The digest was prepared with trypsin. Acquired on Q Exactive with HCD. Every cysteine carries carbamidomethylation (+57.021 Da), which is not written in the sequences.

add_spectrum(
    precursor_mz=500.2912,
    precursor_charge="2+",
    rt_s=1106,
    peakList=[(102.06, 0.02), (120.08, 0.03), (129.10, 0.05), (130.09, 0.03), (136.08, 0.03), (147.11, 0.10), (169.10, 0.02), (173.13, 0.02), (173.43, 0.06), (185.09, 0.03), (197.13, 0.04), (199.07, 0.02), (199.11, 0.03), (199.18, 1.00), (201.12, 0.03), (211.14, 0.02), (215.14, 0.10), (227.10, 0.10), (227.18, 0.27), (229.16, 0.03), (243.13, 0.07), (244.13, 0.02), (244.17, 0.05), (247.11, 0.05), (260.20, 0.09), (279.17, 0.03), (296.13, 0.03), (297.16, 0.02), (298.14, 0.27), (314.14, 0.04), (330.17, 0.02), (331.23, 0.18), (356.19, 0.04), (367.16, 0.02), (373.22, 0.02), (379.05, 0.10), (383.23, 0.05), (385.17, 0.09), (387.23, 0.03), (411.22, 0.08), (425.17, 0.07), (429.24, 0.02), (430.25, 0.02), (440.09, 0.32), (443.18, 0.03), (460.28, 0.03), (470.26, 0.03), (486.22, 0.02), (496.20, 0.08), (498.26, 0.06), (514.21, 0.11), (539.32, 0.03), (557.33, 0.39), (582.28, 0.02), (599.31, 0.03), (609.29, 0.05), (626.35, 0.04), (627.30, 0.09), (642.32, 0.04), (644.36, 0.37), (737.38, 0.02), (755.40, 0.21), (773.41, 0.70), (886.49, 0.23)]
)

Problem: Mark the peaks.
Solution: {"imm E": 102.06, "y1-H2O": 129.10, "y1-NH3": 130.09, "y1": 147.11, "SP internal": 185.09, "PE-CO internal": 199.11, "a2": 199.18, "LE-CO internal": 215.14, "PE internal": 227.10, "b2": 227.18, "LE internal": 243.13, "y2": 260.20, "y5++": 279.17, "ESP-H2O internal": 296.13, "PEA internal": 298.14, "ESP internal": 314.14, "LES internal": 330.17, "y3": 331.23, "SPEA internal": 385.17, "PEAL internal": 411.22, "ESPE internal": 443.18, "y4": 460.28, "y5-H2O": 539.32, "y5": 557.33, "y6-H2O": 626.35, "y6": 644.36, "y7-H2O": 755.40, "y7": 773.41, "y8": 886.49}

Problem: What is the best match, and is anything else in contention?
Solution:
- LLESPEALK (99%)

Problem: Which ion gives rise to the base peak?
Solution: m/z 199.18, ion a2, the first 2 residues (LL), charge 1+, minus CO.